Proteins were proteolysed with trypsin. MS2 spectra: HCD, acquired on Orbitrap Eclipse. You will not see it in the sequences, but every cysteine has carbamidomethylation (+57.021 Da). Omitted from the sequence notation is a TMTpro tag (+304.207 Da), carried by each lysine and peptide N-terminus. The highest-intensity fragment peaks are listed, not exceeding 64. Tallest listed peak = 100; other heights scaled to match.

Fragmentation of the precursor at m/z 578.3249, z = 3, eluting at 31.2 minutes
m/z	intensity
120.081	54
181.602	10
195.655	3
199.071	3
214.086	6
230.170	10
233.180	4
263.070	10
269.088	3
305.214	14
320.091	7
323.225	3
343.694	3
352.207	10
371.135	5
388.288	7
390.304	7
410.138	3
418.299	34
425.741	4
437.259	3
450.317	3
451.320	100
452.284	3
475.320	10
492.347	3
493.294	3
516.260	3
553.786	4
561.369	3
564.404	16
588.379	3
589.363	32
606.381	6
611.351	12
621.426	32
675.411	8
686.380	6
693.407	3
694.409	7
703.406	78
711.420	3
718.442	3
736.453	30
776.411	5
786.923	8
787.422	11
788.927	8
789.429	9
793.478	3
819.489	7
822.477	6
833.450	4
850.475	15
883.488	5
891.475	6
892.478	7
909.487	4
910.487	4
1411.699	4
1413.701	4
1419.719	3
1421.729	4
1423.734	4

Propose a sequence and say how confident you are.
IGNNFM(+15.99)DGLK
Conf.: 99%
Other contenders: none

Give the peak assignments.
imm(F)	120.08
internal M(+15.99)D	263.07
intact tag	305.21
internal M(+15.99)DG	320.09
a1+	390.30
internal FM(+15.99)D	410.14
b1+	418.30
y1+	451.32
b2+	475.32
a3+	561.37
y2+	564.40
b3+	589.36
y3+	621.43
a4+	675.41
b4-NH3+	686.38
b4+	703.41
y4-H2O+	718.44
y4+	736.45
y5-CH4SO+	819.49
a5+	822.48
b5-NH3+	833.45
b5+	850.48
y5+	883.49

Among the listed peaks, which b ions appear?
b1, b2, b3, b4 and b5.